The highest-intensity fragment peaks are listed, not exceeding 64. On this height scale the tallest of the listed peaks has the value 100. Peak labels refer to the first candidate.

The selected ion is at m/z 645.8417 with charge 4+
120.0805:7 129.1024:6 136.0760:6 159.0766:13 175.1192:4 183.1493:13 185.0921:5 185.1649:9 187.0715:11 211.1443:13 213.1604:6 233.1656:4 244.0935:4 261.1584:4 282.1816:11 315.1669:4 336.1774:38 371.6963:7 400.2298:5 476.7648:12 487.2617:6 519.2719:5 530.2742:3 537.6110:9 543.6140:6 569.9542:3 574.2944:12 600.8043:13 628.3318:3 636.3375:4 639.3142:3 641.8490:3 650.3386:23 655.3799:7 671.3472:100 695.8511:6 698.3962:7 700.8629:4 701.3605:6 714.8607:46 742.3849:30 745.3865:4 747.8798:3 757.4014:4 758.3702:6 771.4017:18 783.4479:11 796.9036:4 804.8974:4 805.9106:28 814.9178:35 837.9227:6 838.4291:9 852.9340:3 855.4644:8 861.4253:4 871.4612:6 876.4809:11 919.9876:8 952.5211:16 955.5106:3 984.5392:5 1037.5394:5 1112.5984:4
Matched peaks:
Y immonium	136.0760
y1	175.1192
internal PL-CO	183.1493
internal PS	185.0921
internal PL	211.1443
internal PLA	282.1816
b3	315.1669
y6(2+)	336.1774
y7(2+)	371.6963
y3	400.2298
y9(2+)	476.7648
y4	487.2617
b10(2+)	519.2719
b15(3+)	543.6140
y5	574.2944
b11(2+)	600.8043
b12(2+)	650.3386
y6	671.3472
b13(2+)	714.8607
y7	742.3849
b14(2+)	771.4017
b15-H2O(2+)	805.9106
b15(2+)	814.9178
y8	855.4644
b17(2+)	919.9876
y9	952.5211
b18(2+)	955.5106
b10	1037.5394
Plausible peptides: {"KADGPRPSLDYVELSPLAPSSPQR": 0.99}
Modified residues: none; Theoretical neutral mass: 2579.3344 Da; Intensity explained: 70%; Backbone bonds with an ion: 14 of 23; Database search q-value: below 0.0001; Taxon: Mus musculus; Order not fixed by the main ion series: K1-D3, G4-D10, P22-Q23
Probable second peptide in the scan: DAGEGLLAVQITDPEGKPK [z=3] - b2 187.0715, b3 244.0935, y6 655.3799, y9 984.5392, y10 1112.5984

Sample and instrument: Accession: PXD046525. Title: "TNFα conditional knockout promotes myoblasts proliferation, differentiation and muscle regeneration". The sample was prepared from Mus musculus. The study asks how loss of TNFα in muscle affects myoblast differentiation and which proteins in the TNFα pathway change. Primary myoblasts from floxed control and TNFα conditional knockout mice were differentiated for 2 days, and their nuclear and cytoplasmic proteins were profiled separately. Recorded for this sample: material: primary myoblasts; genotype: floxed control (Tnf flox); time: 2 days differentiation; extract: nuclear protein fraction. Protease used: trypsin. Fragmentation: HCD; instrument: Orbitrap Exploris 480.